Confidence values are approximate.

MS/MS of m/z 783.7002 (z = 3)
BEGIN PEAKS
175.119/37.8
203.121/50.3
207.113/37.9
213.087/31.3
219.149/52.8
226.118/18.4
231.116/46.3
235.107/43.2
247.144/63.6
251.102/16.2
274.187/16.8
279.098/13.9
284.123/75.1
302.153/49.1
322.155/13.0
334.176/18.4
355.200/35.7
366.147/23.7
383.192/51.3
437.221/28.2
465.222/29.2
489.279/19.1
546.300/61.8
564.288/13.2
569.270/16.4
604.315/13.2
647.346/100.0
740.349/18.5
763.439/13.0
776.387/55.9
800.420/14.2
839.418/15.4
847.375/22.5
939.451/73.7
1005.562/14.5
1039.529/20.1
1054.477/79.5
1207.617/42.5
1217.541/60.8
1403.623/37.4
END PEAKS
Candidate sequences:
* VMAYVPDAVWYDYETGSQVR (confidence 99%)
Elemental formula: C107H153N25O33S
Calculated mass: 2348.0783 Da
Precursor mass error: +0.2 ppm
Explained intensity: 71%
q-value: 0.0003
Measured neutral mass: 2348.079 Da
Order not shown by the fragments: V1-M2, Y4-V5, P6-V9, S17-Q18
Ions assigned: 175.119 -> y1 | 274.187 -> y2 | 489.279 -> y4 | 546.300 -> y5 | 647.346 -> y6 | 776.387 -> y7 | 939.451 -> y8 | 1054.477 -> y9 | 1217.541 -> y10 | 1403.623 -> y11 | 231.116 -> b2 | 302.153 -> b3 | 564.288 -> b5 | 203.121 -> a2 | 207.113 -> int(AY-CO) | 213.087 -> int(PD) | 235.107 -> int(AY) | 251.102 -> int(YD-CO) | 279.098 -> int(YD) | 284.123 -> int(PDA) | 334.176 -> int(AYV) | 366.147 -> int(MAY) | 383.192 -> int(VPDA) | 569.270 -> int(PDAVW)
Likely interfering peptide: VFIPASLVSDVYEK [z=2] - 247.144 -> b2 | 740.349 -> y6 | 839.418 -> y7 | 1039.529 -> y9 | 1207.617 -> y11

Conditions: The sample: organism: human gut metagenome; material: feces. Proteins were digested with trypsin. Analysis was carried out on Q Exactive HF.